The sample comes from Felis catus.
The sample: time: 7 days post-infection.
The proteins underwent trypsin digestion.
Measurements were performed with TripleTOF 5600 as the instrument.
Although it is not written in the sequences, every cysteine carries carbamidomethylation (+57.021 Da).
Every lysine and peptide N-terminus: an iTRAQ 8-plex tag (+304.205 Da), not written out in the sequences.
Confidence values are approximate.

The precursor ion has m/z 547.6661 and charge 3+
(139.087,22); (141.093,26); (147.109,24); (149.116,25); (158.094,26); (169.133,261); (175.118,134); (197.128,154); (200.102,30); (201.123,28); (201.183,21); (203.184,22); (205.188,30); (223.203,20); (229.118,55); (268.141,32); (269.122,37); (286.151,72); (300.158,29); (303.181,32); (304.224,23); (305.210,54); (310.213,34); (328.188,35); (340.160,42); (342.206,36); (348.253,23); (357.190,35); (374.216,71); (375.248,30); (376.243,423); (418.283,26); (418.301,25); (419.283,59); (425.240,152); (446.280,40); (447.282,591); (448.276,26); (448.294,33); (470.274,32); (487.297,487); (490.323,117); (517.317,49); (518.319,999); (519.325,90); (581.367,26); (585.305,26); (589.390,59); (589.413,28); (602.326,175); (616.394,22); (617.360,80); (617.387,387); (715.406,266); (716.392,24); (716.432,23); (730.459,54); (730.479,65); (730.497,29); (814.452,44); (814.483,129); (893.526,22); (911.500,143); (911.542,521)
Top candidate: AAAVLPVLDLAQR, high
PTMs: only the fixed ones
Molecular formula: C67[13C]7H129N20[15N]O20
Theoretical neutral mass: 1639.9928 Da
Precursor mass error: -9.9 ppm
Explained intensity: 82%
Backbone bonds with an ion: 12 of 12
Organism: Felis catus
Measured neutral mass: 1639.976 Da
Stretches of unproven order: none
Ions assigned: 158.094 [y1-NH3] | 169.133 [internal PV-CO] | 175.118 [y1] | 197.128 [internal PV] | 200.102 [internal AQ] | 201.123 [internal LD-CO] | 229.118 [internal LD] | 286.151 [y2-NH3] | 303.181 [y2] | 305.210 [intact tag] | 310.213 [internal VLP] | 328.188 [internal VLD] | 348.253 [a1] | 357.190 [y3-NH3] | 374.216 [y3] | 376.243 [b1] | 425.240 [internal PVLD] | 447.282 [b2] | 470.274 [y4-NH3] | 487.297 [y4] | 490.323 [a3] | 518.319 [b3] | 519.325 [b3 iso1] | 585.305 [y5-NH3] | 602.326 [y5] | 617.387 [b4] | 715.406 [y6] | 730.479 [b5] | 814.483 [y7] | 893.526 [y8-H2O] | 911.542 [y8]